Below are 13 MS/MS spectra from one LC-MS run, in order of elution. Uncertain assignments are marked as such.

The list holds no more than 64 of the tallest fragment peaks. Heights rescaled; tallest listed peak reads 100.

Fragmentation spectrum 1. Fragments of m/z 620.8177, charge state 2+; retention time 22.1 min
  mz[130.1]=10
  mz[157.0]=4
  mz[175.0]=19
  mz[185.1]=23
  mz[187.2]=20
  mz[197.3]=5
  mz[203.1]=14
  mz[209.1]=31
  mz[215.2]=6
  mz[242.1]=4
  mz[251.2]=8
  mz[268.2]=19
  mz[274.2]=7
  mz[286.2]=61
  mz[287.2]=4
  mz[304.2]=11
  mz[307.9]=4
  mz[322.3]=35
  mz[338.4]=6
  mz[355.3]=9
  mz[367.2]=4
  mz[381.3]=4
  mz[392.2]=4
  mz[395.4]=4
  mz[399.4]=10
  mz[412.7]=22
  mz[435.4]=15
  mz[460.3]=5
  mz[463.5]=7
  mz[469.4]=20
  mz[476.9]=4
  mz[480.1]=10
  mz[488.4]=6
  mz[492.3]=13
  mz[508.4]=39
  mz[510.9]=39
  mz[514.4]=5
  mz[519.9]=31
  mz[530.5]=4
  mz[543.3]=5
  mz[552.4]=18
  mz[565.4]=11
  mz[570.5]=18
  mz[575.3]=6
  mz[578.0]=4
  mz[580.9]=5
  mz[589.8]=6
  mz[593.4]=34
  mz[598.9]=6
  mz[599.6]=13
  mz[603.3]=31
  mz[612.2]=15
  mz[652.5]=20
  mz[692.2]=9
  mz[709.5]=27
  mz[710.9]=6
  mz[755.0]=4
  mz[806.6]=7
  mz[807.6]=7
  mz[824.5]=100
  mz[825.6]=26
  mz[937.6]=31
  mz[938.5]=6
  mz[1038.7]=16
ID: TTTLN[Deamidated]GSGPHVR
Chance of being right: 99%
Other candidates: none close
Precursor neutral mass: 1239.621 Da
Annotated peaks: 185.1: b(2)-H2O | 203.1: b(2) | 274.2: y(2) | 286.2: b(3)-H2O | 304.2: b(3) | 355.3: y(7)++ | 399.4: b(4)-H2O | 460.3: y(9)-H2O++ | 469.4: y(9)++ | 508.4: y(4) | 510.9: y(10)-H2O++ | 514.4: b(5)-H2O | 519.9: y(10)++ | 565.4: y(5) | 570.5: y(11)++ | 612.2: prec-H2O++ | 652.5: y(6) | 709.5: y(7) | 806.6: y(8)-H2O | 824.5: y(8) | 825.6: y(8) isotope | 937.6: y(9) | 938.5: y(9) isotope | 1038.7: y(10)

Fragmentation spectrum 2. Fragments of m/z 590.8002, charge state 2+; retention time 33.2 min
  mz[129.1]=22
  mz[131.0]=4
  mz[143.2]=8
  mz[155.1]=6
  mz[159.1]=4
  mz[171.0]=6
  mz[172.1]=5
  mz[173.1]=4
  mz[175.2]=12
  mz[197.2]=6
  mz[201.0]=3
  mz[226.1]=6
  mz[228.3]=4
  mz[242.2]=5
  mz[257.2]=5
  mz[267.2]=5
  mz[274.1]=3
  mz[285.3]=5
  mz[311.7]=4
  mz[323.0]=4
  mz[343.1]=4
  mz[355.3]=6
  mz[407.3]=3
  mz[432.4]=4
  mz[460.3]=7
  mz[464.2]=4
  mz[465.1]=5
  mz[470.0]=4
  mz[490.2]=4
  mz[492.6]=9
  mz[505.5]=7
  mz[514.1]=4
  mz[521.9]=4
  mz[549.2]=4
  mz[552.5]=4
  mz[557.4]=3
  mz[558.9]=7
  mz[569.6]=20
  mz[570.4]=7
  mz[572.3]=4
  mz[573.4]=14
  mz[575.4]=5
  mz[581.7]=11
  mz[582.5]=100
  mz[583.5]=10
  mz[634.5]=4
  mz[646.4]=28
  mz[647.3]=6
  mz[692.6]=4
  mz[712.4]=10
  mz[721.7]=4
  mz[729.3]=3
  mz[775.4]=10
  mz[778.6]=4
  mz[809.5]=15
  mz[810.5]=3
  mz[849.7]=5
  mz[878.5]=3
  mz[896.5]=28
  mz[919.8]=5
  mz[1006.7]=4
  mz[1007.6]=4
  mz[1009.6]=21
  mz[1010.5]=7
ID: [Carbamyl]-KISYGEGVER
Chance of being right: 90%
Other candidates: none close
Precursor neutral mass: 1179.586 Da
Annotated peaks: 175.2: y(1) | 267.2: b(2)-H2O | 285.3: b(2) | 355.3: b(3)-NH3 | 460.3: y(4) | 572.3: y(5)-NH3 | 575.4: b(5)-NH3 | 581.7: prec-H2O++ | 646.4: y(6) | 647.3: y(6) isotope | 809.5: y(7) | 810.5: y(7) isotope | 878.5: y(8)-H2O | 896.5: y(8) | 1009.6: y(9) | 1010.5: y(9) isotope

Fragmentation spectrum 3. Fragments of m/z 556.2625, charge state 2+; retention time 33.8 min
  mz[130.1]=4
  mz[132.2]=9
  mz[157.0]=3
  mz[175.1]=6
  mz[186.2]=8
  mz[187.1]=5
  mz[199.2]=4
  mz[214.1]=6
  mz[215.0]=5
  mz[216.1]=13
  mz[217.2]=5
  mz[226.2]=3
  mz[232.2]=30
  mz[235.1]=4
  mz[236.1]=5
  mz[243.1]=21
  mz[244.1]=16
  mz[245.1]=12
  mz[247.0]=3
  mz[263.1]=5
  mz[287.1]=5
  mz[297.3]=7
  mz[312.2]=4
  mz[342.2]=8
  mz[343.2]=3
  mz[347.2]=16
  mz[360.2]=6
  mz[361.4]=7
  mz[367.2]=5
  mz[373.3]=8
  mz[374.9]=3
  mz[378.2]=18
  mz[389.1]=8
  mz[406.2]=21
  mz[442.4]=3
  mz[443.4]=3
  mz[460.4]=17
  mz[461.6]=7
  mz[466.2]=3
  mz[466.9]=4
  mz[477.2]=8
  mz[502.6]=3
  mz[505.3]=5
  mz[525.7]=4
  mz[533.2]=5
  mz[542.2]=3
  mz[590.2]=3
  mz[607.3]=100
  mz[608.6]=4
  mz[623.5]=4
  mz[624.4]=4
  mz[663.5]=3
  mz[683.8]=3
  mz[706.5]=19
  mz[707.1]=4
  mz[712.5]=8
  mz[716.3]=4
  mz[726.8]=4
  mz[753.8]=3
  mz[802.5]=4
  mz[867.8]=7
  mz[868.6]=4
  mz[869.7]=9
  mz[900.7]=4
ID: GGQYVPYN[Deamidated]GR
Chance of being right: 99%
Other candidates: none close
Precursor neutral mass: 1110.510 Da
Annotated peaks: 175.1: y(1) | 226.2: b(3)-NH3 | 232.2: y(2) | 243.1: b(3) | 347.2: y(3) | 378.2: a(4) | 389.1: b(4)-NH3 | 406.2: b(4) | 505.3: b(5) | 607.3: y(5) | 706.5: y(6) | 869.7: y(7)

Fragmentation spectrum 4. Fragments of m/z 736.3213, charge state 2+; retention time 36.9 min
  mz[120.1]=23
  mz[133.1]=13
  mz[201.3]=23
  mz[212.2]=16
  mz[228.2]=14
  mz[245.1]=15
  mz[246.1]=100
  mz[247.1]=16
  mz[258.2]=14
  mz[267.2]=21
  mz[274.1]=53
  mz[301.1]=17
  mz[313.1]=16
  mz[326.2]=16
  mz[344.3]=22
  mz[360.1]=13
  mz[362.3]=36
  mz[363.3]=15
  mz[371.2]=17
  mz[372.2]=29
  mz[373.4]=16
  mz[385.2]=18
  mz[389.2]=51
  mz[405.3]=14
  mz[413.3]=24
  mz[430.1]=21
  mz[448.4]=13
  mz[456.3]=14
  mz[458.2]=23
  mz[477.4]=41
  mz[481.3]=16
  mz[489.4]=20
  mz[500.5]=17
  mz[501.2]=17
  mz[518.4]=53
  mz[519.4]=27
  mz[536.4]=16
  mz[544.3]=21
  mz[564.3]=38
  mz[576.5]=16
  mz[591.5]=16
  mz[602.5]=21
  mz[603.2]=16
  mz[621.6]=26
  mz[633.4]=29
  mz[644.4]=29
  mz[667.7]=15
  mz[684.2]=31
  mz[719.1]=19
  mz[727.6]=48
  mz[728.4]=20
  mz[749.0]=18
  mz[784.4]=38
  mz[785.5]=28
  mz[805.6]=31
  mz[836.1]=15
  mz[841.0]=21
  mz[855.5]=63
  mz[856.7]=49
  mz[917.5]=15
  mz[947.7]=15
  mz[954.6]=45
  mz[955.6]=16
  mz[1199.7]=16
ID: C[Carbamidomethyl]IDEVAGYSN[Deamidated]SQK
Chance of being right: 75%
Other candidates: C[Carbamidomethyl]IDEVAGYSNSQ[Deamidated]K [20%]
Precursor neutral mass: 1470.628 Da
Annotated peaks (best match): 133.1: a(1) | 246.1: a(2) | 274.1: b(2) | 344.3: y(3)-H2O | 362.3: y(3) | 371.2: b(3)-H2O | 389.2: b(3) | 477.4: y(4) | 518.4: b(4) | 564.3: y(5) | 727.6: prec-H2O++ | 784.4: y(7) | 855.5: y(8) | 954.6: y(9) | 955.6: y(9) isotope

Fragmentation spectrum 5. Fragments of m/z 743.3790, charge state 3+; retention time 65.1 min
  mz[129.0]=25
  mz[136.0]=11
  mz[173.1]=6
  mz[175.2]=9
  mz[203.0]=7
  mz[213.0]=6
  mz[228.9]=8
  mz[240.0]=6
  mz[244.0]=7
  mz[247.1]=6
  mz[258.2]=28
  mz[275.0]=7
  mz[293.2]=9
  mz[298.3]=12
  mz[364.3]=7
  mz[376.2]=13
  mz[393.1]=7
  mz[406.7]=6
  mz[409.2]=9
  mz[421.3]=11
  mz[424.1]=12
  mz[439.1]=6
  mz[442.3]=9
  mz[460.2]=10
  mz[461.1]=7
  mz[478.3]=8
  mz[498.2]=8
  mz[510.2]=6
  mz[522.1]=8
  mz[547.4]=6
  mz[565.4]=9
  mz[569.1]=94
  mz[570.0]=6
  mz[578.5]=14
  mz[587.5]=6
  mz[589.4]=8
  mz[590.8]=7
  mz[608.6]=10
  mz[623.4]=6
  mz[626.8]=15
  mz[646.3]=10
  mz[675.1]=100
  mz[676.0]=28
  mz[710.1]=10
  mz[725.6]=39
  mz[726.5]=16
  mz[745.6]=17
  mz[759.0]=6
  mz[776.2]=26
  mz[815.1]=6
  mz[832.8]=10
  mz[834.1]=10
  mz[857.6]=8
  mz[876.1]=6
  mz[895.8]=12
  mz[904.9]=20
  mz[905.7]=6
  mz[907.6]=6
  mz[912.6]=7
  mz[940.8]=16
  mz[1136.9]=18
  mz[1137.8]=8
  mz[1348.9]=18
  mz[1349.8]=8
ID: GAQ[Deamidated]YGSLTTPDPVTLHETLAR
Chance of being right: 98%
Other candidates: none close
Precursor neutral mass: 2227.115 Da
Annotated peaks: 129.0: b(2) | 136.0: imm Y | 175.2: y(1) | 258.2: b(3) | 421.3: b(4) | 442.3: y(4)-H2O | 460.2: y(4) or b(5)-H2O | 478.3: b(5) | 565.4: b(6) | 569.1: y(10)++ | 589.4: y(5) | 626.8: y(11)++ | 675.1: y(12)++ | 725.6: y(13)++ | 776.2: y(14)++ | 832.8: y(15)++ | 895.8: y(17)-H2O++ | 904.9: y(17)++ | 940.8: y(8) | 1136.9: y(10) | 1137.8: y(10) isotope | 1348.9: y(12) | 1349.8: y(12) isotope

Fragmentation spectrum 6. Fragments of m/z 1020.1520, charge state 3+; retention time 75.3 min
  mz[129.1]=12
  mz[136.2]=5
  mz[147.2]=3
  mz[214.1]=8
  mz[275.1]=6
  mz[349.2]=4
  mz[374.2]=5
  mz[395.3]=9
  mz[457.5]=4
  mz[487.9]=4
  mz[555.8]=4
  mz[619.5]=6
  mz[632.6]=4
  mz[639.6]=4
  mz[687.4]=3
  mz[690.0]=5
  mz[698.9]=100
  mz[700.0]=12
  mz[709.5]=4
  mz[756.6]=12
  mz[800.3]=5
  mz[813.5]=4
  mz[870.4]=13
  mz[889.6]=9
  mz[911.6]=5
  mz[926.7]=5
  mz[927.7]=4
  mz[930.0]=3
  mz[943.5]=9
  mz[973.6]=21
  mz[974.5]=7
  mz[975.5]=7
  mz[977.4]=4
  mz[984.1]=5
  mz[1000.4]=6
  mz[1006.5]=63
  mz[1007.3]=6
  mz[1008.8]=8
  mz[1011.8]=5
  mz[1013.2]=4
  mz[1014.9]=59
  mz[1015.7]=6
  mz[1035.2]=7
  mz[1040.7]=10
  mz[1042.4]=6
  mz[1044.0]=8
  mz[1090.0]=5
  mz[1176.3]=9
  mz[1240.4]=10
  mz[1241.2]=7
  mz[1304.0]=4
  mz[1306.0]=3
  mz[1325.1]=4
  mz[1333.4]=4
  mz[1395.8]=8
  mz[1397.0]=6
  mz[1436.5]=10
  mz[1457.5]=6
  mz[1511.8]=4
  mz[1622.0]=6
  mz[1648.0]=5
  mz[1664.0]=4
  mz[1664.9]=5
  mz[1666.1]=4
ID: [Carbamyl]-STYGKEGDVLNLDIDPSTHPAWTGGEQK
Chance of being right: 40%
Other candidates: none of these [60%]
Precursor neutral mass: 3057.434 Da
Annotated peaks: 129.1: y(1)-H2O | 136.2: imm Y | 147.2: y(1) | 214.1: b(2)-H2O | 275.1: y(2) | 395.3: b(3) | 555.8: y(10)++ | 619.5: y(6) | 709.5: b(6) | 870.4: y(16)++ | 926.7: y(17)++ | 943.5: y(26)+++ | 973.6: y(9) | 974.5: y(9) isotope | 1240.4: y(23)++ | 1395.8: y(13) | 1664.0: b(15) | 1664.9: b(15) isotope

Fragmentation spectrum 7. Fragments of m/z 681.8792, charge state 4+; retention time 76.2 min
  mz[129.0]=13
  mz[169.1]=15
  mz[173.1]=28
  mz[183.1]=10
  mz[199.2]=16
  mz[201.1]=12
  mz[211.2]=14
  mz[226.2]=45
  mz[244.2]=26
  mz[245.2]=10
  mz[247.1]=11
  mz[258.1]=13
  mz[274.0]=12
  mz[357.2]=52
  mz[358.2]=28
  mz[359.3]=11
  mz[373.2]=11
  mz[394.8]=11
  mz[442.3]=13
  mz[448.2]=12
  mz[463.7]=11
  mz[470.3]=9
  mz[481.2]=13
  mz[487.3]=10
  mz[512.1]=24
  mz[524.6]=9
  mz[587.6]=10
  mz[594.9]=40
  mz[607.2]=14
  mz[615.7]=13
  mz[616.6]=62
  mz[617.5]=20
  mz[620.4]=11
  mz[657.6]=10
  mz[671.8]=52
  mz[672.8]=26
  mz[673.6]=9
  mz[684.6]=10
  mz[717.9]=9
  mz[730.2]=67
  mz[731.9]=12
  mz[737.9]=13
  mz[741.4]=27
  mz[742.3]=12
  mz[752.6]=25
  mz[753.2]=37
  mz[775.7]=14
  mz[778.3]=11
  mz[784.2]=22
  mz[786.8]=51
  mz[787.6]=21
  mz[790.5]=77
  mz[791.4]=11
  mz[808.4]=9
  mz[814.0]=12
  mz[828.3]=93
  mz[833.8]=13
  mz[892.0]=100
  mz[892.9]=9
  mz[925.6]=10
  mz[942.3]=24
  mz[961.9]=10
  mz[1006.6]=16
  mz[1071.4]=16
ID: [Carbamyl]-SILIDEKTPILVQGITGDKGTFHAK
Chance of being right: 90%
Other candidates: none close
Precursor neutral mass: 2723.488 Da
Annotated peaks: 129.0: y(1)-H2O | 201.1: y(2)-NH3 | 226.2: b(2)-H2O | 244.2: b(2) | 357.2: b(3) | 394.8: y(7)++ | 470.3: b(4) | 594.9: y(17)+++ | 616.6: y(12)++ | 730.2: y(14)++ | 752.6: y(21)+++ | 786.8: y(15)++ | 790.5: y(22)+++ | 942.3: y(18)++

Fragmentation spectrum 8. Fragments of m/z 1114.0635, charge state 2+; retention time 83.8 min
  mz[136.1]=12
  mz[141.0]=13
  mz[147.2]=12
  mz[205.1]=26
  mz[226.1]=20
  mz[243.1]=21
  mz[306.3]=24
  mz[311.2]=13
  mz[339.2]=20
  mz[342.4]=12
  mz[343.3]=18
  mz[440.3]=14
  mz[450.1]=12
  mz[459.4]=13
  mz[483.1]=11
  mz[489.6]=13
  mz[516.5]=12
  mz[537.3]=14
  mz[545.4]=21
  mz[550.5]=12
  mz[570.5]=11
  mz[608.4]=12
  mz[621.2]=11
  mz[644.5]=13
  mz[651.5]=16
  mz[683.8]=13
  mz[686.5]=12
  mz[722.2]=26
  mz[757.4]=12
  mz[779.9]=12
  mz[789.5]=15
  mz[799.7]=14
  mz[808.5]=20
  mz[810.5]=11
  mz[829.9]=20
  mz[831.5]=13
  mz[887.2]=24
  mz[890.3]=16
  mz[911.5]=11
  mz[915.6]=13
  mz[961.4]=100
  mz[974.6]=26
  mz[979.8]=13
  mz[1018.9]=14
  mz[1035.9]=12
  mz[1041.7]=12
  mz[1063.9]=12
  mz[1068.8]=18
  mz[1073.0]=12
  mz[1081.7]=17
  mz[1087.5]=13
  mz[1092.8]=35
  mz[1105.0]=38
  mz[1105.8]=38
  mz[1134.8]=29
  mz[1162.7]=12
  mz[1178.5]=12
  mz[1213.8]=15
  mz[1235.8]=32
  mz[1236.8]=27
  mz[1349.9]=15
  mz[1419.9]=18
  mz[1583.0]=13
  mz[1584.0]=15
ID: M[Oxidation]GTPQLYALTC[Carbamidomethyl]PLLTTSSGAK via the M+1 peak
Chance of being right: 99%
Other candidates: none close
Precursor neutral mass: 2226.112 Da (M+1 peak)
Annotated peaks: 136.1: imm Y | 147.2: y(1) | 205.1: b(2) | 306.3: b(3) | 550.5: y(6) | 644.5: b(6) | 651.5: y(7) | 789.5: b(7)-H2O | 961.4: y(18)++ | 974.6: b(9)-NH3 or y(10) | 1092.8: b(10) | 1105.0: prec-H2O++ | 1134.8: y(11) | 1235.8: y(12) | 1236.8: y(12) isotope | 1349.9: b(12) | 1419.9: y(14) | 1583.0: y(15) | 1584.0: y(15) isotope

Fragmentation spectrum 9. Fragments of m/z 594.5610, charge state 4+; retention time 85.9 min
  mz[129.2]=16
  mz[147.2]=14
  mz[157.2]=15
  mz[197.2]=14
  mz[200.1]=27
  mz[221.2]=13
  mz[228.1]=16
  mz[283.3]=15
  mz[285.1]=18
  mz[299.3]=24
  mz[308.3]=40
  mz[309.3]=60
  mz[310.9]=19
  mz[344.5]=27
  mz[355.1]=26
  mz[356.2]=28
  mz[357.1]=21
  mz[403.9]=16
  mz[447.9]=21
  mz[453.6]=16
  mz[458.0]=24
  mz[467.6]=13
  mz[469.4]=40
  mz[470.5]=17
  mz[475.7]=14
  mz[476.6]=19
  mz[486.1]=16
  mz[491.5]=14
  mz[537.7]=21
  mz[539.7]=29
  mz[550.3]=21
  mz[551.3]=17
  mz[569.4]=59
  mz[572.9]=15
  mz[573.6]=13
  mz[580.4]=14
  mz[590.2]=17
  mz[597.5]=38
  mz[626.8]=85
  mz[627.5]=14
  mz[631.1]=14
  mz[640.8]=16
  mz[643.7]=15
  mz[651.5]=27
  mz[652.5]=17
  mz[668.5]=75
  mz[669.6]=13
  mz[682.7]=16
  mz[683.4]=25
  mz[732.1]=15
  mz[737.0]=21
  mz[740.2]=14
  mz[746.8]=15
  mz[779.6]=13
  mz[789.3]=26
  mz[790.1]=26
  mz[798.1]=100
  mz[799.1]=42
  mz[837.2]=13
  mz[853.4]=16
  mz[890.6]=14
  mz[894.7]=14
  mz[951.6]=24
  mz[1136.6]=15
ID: KNIIQALNDLDWGN[Deamidated]KTMMIR
Chance of being right: 90%
Other candidates: none close
Precursor neutral mass: 2374.215 Da
Annotated peaks: 157.2: y(1)-H2O | 299.3: b(5)++ | 447.9: y(7)++ | 469.4: b(4) | 470.5: b(4) isotope | 550.3: y(4) | 569.4: y(9)++ or a(5) | 580.4: b(5)-NH3 | 590.2: prec-H2O++++ | 597.5: b(5) | 626.8: y(10)++ | 651.5: y(5) or b(6)-NH3 | 668.5: b(6) | 669.6: b(6) isotope | 683.4: y(11)++ | 779.6: y(6) | 798.1: y(13)++ | 951.6: y(8)

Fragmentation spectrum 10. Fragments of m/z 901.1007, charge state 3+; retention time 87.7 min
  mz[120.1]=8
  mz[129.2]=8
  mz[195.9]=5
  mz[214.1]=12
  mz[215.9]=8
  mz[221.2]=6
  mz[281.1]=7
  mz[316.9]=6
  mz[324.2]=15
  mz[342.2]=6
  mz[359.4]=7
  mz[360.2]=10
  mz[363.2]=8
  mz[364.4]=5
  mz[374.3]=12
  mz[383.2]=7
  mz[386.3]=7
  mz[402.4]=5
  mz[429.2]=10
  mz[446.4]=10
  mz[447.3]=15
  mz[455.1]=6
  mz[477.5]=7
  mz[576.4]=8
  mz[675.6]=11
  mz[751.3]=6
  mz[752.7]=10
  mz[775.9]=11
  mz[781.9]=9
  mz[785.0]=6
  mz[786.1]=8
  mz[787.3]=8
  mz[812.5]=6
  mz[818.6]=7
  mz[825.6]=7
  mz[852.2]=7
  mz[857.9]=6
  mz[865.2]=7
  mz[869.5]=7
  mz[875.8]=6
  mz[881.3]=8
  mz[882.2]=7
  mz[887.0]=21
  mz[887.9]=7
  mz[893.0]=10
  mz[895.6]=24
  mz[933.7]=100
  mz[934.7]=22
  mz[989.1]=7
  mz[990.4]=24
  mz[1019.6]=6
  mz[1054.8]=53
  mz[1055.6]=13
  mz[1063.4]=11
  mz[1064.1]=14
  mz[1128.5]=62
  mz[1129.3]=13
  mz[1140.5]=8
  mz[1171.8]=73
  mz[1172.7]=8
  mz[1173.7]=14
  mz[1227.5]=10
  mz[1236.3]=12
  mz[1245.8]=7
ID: [Carbamyl]-STQSFEIPAEFREFADKSVDQAR
Chance of being right: 35%
Other candidates: none of these [65%]
Precursor neutral mass: 2700.280 Da
Annotated peaks: 120.1: imm F | 214.1: b(2)-H2O | 342.2: b(3)-H2O | 360.2: b(3) | 374.3: y(3) | 402.4: y(7)++ | 429.2: b(4)-H2O | 447.3: b(4) | 675.6: y(6) | 752.7: y(19)+++ | 785.0: y(13)++ | 933.7: y(16)++ | 990.4: y(17)++ | 1054.8: y(18)++ | 1128.5: y(19)++ | 1171.8: y(20)++

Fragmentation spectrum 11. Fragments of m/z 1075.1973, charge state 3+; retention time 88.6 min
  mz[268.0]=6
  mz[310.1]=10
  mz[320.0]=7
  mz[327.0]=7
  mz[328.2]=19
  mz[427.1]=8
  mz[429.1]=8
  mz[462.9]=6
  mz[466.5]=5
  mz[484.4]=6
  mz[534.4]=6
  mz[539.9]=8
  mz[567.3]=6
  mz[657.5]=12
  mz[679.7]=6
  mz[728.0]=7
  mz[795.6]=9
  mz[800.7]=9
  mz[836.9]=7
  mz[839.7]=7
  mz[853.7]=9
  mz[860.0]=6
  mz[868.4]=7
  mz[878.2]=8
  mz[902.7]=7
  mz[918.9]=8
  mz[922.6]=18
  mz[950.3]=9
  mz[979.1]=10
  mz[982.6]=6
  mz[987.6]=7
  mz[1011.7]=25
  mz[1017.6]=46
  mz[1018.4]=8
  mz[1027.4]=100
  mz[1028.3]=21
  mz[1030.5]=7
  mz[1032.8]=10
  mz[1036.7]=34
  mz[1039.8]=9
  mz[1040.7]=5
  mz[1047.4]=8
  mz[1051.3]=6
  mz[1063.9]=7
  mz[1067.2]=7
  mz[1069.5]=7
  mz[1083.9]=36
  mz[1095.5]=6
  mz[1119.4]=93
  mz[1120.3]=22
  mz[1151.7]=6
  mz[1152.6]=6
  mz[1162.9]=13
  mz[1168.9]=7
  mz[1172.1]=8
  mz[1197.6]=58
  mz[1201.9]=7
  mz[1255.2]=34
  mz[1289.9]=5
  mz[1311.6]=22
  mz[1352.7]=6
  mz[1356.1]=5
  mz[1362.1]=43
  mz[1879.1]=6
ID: SSPTETLDGVALPSYRGDIIN[Deamidated]GLTFNEEAR
Chance of being right: 85%
Other candidates: none of these [15%]
Precursor neutral mass: 3222.570 Da
Annotated peaks: 310.1: y(5)++ | 836.9: y(23)+++ | 853.7: y(15)++ | 987.6: b(10) | 1017.6: y(28)+++ | 1027.4: y(18)++ | 1030.5: a(11) | 1036.7: y(9) | 1069.5: prec-H2O+++ | 1083.9: y(19)++ | 1119.4: y(20)++ | 1151.7: y(10) | 1168.9: y(21)++ | 1197.6: y(22)++ | 1311.6: y(24)++ | 1362.1: y(25)++

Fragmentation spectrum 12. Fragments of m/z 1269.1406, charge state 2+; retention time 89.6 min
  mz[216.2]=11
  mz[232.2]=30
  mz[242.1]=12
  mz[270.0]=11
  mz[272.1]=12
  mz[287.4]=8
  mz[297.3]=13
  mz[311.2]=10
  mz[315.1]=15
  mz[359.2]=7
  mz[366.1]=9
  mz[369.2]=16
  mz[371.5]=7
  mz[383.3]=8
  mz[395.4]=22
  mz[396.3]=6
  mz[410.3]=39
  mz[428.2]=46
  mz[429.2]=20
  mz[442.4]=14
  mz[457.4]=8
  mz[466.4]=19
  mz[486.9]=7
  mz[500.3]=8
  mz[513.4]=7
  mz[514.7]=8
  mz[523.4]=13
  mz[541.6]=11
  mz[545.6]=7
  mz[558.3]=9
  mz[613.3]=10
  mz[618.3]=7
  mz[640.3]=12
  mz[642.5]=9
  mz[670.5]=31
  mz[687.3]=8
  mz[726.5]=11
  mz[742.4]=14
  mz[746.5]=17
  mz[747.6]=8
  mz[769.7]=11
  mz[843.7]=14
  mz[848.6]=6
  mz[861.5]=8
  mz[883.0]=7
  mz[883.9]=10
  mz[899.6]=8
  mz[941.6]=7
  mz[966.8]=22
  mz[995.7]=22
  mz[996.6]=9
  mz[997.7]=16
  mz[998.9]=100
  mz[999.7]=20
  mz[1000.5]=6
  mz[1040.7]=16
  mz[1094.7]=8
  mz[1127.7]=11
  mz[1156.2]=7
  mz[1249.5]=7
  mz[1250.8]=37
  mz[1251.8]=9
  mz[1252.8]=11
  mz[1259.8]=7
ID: LISAGVPMNQM[Oxidation]QPLGQELFAYGR via the M+1 peak
Chance of being right: 50%
Other candidates: LISAGVPM[Oxidation]NQMQPLGQELFAYGR via the M+1 peak [45%]
Precursor neutral mass: 2536.267 Da (M+1 peak)
Annotated peaks (best match): 232.2: y(2) | 395.4: y(3) | 396.3: y(3) isotope | 442.4: b(5) | 466.4: y(4) | 513.4: a(6) | 523.4: b(6)-H2O | 541.6: b(6) | 726.5: y(6) | 769.7: b(8) | 998.9: y(17)++ | 1040.7: y(9) | 1250.8: y(11) | 1251.8: y(11) isotope | 1259.8: prec-H2O++

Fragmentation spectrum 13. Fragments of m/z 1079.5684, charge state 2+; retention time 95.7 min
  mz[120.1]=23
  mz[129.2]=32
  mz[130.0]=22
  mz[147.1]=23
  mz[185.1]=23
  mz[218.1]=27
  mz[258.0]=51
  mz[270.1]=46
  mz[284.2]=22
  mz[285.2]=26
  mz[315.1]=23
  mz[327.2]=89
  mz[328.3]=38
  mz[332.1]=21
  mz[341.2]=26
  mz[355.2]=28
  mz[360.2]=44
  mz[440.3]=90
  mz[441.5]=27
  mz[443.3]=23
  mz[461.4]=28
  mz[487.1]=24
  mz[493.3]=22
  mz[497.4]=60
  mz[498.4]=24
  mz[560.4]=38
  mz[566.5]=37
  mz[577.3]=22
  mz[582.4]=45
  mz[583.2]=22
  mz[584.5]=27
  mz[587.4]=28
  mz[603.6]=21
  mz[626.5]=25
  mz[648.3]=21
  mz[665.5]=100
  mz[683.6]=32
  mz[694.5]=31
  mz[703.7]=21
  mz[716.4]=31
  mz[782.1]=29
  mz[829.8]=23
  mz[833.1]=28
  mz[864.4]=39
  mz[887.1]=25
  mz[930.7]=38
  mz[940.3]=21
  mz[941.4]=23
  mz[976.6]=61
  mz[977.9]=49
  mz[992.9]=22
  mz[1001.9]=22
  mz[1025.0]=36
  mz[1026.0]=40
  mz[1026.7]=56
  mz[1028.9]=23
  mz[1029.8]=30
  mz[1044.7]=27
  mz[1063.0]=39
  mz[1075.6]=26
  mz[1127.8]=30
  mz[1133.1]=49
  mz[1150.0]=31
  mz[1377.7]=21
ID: [Carbamyl]-IIGIGSVVGATGNPGQGNYAAAK
Chance of being right: 90%
Other candidates: none close
Precursor neutral mass: 2157.122 Da
Annotated peaks: 129.2: a(1) | 147.1: y(1) | 218.1: y(2) | 270.1: b(2) | 327.2: b(3) | 360.2: y(4) | 440.3: b(4) | 497.4: b(5) | 498.4: b(5) isotope | 566.5: b(6)-H2O | 584.5: b(6) | 665.5: b(7)-H2O | 683.6: b(7) | 694.5: y(7) | 976.6: y(10) | 1001.9: y(22)++

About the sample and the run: Taxonomy: Methylorubrum extorquens PA1. The protease used was trypsin. Tandem mass spectra were obtained on Orbitrap Fusion by means of HCD fragmentation. MS2 resolution: low (0.5 m/z tolerance).